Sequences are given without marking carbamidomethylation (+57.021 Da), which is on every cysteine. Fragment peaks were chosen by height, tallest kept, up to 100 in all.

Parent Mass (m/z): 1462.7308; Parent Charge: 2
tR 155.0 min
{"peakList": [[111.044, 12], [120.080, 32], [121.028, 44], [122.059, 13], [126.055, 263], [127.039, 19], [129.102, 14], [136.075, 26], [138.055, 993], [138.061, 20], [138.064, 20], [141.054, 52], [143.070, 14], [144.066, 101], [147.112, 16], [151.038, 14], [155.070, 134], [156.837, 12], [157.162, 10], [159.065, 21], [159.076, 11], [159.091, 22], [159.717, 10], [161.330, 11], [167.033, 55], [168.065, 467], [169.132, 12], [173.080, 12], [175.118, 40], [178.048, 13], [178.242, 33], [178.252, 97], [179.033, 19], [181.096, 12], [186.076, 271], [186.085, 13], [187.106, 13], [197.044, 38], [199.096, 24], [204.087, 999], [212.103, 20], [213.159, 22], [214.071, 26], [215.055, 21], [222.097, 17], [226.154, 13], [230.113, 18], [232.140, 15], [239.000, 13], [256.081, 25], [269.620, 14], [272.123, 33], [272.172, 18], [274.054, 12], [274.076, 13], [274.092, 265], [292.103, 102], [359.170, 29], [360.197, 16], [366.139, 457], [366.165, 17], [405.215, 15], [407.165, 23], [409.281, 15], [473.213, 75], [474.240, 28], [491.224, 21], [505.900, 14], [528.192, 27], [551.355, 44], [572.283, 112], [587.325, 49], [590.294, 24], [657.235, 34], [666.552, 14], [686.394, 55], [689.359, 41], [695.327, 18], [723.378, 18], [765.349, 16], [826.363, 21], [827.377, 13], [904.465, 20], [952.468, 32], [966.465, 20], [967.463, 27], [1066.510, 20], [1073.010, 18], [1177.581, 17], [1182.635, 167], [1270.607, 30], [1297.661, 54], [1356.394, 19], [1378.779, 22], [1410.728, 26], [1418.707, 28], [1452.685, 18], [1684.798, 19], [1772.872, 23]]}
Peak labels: 120.08 is imm(F), 159.09 is imm(W), 175.12 is y1, 232.14 is y2, 360.20 is y3, 473.21 is b4-H2O, 474.24 is y4, 491.22 is b4, 572.28 is b5-H2O, 587.33 is y5, 590.29 is b5, 686.39 is y6, 689.36 is b6, 1182.64 is y10, 1297.66 is y11
Likeliest peptide: [+43.0058]-AFQTVVLDPEGDAQIDPNWVVLNQGR (tentative)
Neutral mass: 2923.447 Da

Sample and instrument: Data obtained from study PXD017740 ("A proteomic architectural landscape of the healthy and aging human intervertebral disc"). Sample source (organism): Homo sapiens. Experimental condition: material: intervertebral disc; extract: 4M guanidine hydrochloride extract, tryptic peptides; fraction: high pH reversed-phase fraction 2. The proteins had been digested by trypsin. Instrument: Orbitrap Fusion Lumos (fragmentation by HCD).